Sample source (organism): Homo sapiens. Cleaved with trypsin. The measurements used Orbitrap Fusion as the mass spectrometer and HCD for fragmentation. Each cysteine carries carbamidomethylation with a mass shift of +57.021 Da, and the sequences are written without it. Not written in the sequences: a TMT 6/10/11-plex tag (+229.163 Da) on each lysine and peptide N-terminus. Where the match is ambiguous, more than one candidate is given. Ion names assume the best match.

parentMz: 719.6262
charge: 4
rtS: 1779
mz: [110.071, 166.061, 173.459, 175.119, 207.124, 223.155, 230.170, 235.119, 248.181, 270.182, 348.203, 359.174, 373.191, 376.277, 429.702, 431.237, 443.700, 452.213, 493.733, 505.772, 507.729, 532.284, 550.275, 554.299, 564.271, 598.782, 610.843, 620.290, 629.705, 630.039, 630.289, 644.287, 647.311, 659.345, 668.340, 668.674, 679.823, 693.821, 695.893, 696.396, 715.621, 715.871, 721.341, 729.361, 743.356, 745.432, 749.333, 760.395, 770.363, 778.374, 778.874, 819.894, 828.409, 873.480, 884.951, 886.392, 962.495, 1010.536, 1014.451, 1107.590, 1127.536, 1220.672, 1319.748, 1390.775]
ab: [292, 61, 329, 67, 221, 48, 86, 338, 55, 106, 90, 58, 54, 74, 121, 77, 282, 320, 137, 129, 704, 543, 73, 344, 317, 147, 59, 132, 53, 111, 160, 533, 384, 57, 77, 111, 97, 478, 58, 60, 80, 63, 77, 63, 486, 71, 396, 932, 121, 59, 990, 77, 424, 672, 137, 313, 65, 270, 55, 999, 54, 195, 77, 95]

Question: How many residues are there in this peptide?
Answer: The peptide is 24 residues long.

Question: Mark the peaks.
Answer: 1107.59 [y11] | 778.87 [b11^2] | 760.40 [y8] | 507.73 [b6^2] | 873.48 [y9] | 532.28 [y6] | 644.29 [b8^2] | 743.36 [b10^2] | 693.82 [b9^2] | 828.41 [b12^2] | 749.33 [b4] | 647.31 [y7] | 554.30 [y11^2] | 235.12 [PH internal] | 564.27 [b7^2] | 886.39 [b5] | 110.07 [imm(H)] | 443.70 [b5^2] | 1010.54 [y10] | 207.12 [PH-CO internal] | 1220.67 [y12] | 630.29 [y7-NH3] | 884.95 [b13^2] | 620.29 [b3] | 505.77 [y10^2] | 770.36 [b11-NH3^2] | 668.67 [b15^3 13C] | 270.18 [VVA internal] | 1390.78 [y14] | 348.20 [LPH internal] | 230.17 [cleaved tag] | 721.34 [a4] | 819.89 [b12-NH3^2] | 1319.75 [y13] | 668.34 [b15^3] | 431.24 [y5] | 745.43 [y15^2] | 175.12 [y1] | 696.40 [y14^2 13C] | 610.84 [y12^2] | 695.89 [y14^2] | 359.17 [CVV internal] | 1014.45 [b6] | 1127.54 [b7] | 373.19 [LCV internal]

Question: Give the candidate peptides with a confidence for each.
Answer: {"TCEEHQLCVVAVLPHILDTGAAGR": "99%"}

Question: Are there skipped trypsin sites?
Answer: None.

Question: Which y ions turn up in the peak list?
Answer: y1, y5, y6, y7, y8, y9, y10, y11, y12, y13, y14 and y15.